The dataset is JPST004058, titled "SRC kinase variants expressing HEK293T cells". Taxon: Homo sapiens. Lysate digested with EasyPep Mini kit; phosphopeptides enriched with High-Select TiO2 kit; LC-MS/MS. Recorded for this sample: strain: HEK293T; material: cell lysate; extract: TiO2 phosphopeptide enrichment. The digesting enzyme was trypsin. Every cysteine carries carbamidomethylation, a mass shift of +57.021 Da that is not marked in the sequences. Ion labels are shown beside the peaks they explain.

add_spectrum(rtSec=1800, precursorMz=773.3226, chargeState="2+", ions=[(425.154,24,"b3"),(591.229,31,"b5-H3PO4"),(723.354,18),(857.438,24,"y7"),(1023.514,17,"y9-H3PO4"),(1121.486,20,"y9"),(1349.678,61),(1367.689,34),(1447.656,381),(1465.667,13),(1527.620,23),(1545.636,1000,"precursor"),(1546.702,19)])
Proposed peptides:
  TRS(+79.97)PS(+79.97)PDDILER 0.50
  T(+79.97)RSPS(+79.97)PDDILER 0.05
The site of the modification is ambiguous.
Measured neutral mass: 1544.631 Da